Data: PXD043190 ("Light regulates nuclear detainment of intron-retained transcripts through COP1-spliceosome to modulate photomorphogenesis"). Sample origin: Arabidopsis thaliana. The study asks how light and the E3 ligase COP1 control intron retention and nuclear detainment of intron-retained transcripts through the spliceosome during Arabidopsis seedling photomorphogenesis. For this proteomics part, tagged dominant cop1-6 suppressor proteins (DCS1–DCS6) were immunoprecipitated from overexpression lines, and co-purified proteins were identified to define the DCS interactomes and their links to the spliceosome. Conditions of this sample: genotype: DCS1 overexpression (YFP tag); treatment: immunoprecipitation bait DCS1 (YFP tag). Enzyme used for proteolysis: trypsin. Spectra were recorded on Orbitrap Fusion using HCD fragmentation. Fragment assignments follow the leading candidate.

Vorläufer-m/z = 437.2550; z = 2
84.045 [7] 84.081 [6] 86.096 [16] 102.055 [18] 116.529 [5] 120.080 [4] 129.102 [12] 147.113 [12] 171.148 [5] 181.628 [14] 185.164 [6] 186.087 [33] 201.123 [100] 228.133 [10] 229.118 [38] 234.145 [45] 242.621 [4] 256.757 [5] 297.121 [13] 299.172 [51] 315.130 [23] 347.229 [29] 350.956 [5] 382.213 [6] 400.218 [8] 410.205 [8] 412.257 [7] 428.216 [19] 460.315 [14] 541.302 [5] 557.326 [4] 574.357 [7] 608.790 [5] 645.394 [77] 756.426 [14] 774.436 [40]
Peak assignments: 147.113 [y1 +K], 234.145 [y2 +S], 347.229 [y3 +L], 460.315 [y4 +L], 574.357 [y5 +N], 645.394 [y6 +A], 774.436 [y7 +E], 229.118 [b2 +VE], 129.102 [y1-H2O], 557.326 [y5-NH3], 756.426 [y7-H2O], 201.123 [a2], 186.087 [int AN], 228.133 [int NL], 297.121 [int EAN-H2O], 299.172 [int ANL], 315.130 [int EAN], 412.257 [int ANLL], 428.216 [int EANL], 84.045 [immonium E-H2O], 84.081 [immonium K-NH3], 86.096 [immonium L/I], 102.055 [immonium E]
Candidate: VEANLLSK
How sure: very strong
Precursor error: -1.5 ppm
Share of listed intensity explained: 88%
Backbone bonds with an ion: 7 of 7
Order not fixed by the main ion series: none